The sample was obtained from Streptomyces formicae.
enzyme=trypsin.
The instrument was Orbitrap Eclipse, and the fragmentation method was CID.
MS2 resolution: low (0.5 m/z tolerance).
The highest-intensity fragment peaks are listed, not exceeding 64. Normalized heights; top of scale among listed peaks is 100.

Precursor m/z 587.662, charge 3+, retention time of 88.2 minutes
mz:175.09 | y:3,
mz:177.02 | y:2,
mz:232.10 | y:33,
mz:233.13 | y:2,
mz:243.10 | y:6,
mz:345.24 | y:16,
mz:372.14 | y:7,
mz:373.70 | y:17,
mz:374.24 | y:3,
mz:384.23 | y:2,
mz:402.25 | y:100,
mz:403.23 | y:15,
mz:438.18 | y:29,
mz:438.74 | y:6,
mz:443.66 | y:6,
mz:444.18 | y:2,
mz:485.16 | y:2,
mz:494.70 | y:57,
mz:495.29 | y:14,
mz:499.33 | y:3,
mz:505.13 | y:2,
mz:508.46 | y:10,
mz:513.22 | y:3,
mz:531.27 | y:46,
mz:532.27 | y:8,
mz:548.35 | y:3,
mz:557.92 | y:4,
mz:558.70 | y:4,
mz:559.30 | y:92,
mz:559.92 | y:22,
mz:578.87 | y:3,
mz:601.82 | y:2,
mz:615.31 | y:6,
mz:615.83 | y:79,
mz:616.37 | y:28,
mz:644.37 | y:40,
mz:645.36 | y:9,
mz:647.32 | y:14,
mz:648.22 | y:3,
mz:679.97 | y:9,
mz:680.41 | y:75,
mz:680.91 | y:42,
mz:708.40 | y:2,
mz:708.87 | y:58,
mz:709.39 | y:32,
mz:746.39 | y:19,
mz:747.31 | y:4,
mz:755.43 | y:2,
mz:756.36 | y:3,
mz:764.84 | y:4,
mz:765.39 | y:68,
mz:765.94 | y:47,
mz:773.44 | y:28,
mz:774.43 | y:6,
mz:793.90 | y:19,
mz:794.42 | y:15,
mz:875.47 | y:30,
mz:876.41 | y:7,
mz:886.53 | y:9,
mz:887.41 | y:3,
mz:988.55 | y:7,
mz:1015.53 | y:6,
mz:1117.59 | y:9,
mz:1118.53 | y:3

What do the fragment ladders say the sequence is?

Precursor m/z 587.662 at 3+ works out to 1759.964 Da neutral mass.

Series: y; read from: C-terminus; start: water plus a proton (19.018):
y1 175.09: +156.07 = R
y2 232.10: +57.01 = G
y3 345.24: +113.14 = L/I
y4 402.25: +57.01 = G
y5 531.27: +129.02 = E
y6 644.37: +113.10 = L/I
y7 773.44: +129.07 = E
y8 886.53: +113.09 = L/I
y9 1015.53: +129.00 = E
Between the last y ion and the whole peptide (MH+): 745.44 = unidentified residues

Stepping through the b ions from the N-terminus, beginning from a proton (1.007):
b? 548.35: +547.34 = a gap that could be D + Q, or E + N, or G + W, or R + S, after taking off the terminal +304.21
b? 647.32: +98.97 = V
b? 746.39: +99.07 = V
b? 875.47: +129.08 = E
b? 988.55: +113.08 = L/I
b? 1117.59: +129.04 = E

These steps get as far as <547.34>VVELELEGLGR, leaving the gaps open. Any L could be I.

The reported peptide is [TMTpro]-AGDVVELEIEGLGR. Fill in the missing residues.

The gap of 547.34 is [TMTpro]-AGD, calculated 547.293.
The peptide's calculated mass is 1759.964 Da.

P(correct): 99%
Fragment ions: y4 at 402.25 | b8^2 at 559.30 | b9^2 at 615.83 | b10^2 at 680.41 | b12^2 at 765.39 | b11^2 at 708.87 | b7^2 at 494.70 | y5 at 531.27 | y6 at 644.37 | y2 at 232.10 | b6 at 875.47 | b6^2 at 438.18 | y7 at 773.44 | b13^2 at 793.90 | b5 at 746.39 | b5^2 at 373.70 | y3 at 345.24 | y4 iso1 at 403.23 | b4 at 647.32 | y9^2 at 508.46 | y6 iso1 at 645.36 | b8 at 1117.59 | y8 at 886.53 | y5 iso1 at 532.27 | b7 at 988.55 | b6 iso1 at 876.41 | y8^2 at 443.66 | y7 iso1 at 774.43 | y9 at 1015.53 | y10^2 at 557.92 | b5 iso1 at 747.31 | b4 iso1 at 648.22 | b8 iso1 at 1118.53 | y8 iso1 at 887.41 | y1 at 175.09 | y5-H2O at 513.22 | b3 at 548.35 | y9-H2O^2 at 499.33 | y7-H2O at 755.43 | y4-H2O at 384.23